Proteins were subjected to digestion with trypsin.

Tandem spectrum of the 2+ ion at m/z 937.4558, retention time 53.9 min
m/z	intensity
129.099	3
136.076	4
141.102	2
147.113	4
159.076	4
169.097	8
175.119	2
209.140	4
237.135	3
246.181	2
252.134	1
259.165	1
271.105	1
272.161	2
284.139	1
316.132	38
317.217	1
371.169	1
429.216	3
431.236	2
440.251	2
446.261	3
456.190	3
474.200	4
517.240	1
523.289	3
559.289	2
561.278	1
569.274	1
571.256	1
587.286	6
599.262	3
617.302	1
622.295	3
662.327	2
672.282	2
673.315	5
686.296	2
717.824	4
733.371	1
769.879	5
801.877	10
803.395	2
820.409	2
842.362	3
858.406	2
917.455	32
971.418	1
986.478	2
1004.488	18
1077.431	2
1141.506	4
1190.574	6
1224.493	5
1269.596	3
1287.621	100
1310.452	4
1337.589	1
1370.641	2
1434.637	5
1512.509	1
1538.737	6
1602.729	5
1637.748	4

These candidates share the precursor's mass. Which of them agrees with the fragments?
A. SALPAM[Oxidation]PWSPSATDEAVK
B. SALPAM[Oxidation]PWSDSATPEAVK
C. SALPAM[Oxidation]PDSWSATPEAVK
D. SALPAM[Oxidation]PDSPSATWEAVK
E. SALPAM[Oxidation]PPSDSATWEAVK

Candidate A, SALPAM[Oxidation]PWSPSATDEAVK. Matched b and y ions by option: 21 for A, 17 for B, 15 for C, 16 for D and 16 for E.

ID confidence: confident
Marked peaks: {"y12": 1287.621, "internal-PAM[Oxidation]": 316.132, "y9": 917.455, "y10": 1004.488, "y15 2+": 801.877, "internal-PA": 169.097, "y11": 1190.574, "b6": 587.286, "y15-CH4SO": 1538.737, "y15-CH4SO 2+": 769.879, "y13": 1434.637, "y15": 1602.729, "y1": 147.113, "y13 2+": 717.824, "b2": 159.076, "internal-PAM[Oxidation]PW": 599.262, "internal-LPAM[Oxidation]": 429.216, "y12-H2O": 1269.596, "b6-CH4SO": 523.289, "y4": 446.261, "b5": 440.251, "a6": 559.289, "internal-PA-CO": 141.102, "b3": 272.161, "internal-PAM[Oxidation]PWS": 686.296, "y2": 246.181, "y16 2+": 858.406, "y10-H2O": 986.478, "y8": 820.409, "y6": 662.327, "y3": 317.217, "b6-H2O": 569.274, "y7": 733.371, "internal-PW": 284.139, "internal-PWS": 371.169, "y5": 561.278}